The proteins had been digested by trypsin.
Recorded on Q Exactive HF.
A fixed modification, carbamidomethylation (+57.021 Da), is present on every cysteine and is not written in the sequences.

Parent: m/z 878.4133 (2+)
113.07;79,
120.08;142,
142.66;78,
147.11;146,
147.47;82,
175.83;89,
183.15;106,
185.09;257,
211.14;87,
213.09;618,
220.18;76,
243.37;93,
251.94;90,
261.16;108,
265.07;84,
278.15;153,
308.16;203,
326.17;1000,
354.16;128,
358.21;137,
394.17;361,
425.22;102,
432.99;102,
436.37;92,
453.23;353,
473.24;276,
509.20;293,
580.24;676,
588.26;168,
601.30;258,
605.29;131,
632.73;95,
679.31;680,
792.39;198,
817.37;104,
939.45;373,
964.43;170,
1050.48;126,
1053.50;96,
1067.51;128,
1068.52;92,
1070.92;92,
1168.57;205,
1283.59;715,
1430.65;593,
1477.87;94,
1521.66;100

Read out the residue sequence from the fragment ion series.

The precursor at m/z 878.4133 with charge 2+ has a neutral mass of 1754.812 Da.

y ladder (C-terminus first), start = water + proton (19.018):
y1 147.11: +128.09 = K
y3 394.17: +247.06 = a gap (could be C(+57.02) + S, in either order)
y4 509.20: +115.03 = D
y5 580.24: +71.04 = A
y6 679.31: +99.07 = V
y7 792.39: +113.08 = L/I
y8 939.45: +147.06 = F
y9 1067.51: +128.06 = Q
y10 1168.57: +101.06 = T
y11 1283.59: +115.02 = D
y12 1430.65: +147.06 = F
From the end of the y ladder to the whole peptide (MH+): 325.17 = unidentified residues

Reading the b ions from the N-terminus, with a proton (1.007) as the start:
b2 213.09: +212.08 = a gap (could be D + P, in either order)
b3 326.17: +113.08 = L/I
b4 473.24: +147.07 = F
b5 588.26: +115.02 = D
b7 817.37: +229.11 = a gap (could be Q + T, in either order)
b8 964.43: +147.06 = F

Partial sequence: [212.08 Da]LFDTQFLVAD[247.06 Da]K. I and L are not distinguished.

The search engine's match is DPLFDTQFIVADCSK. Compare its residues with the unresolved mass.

212.08: DP, 212.080 by calculation
247.06: C(cam)S, 247.063 by calculation
The whole peptide comes to 1754.819 Da, against 1754.812 measured.

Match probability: 99%
Peak labels: 120.08 imm. F, 147.11 y1, 183.15 int. PL-CO, 185.09 a2, 211.14 int. PL, 213.09 b2, 261.16 int. LF, 308.16 b3-H2O, 326.17 b3, 394.17 y3, 473.24 b4, 509.20 y4, 580.24 y5, 588.26 b5, 679.31 y6, 792.39 y7, 817.37 b7, 939.45 y8, 964.43 b8, 1050.48 y9-NH3, 1067.51 y9, 1168.57 y10, 1283.59 y11, 1430.65 y12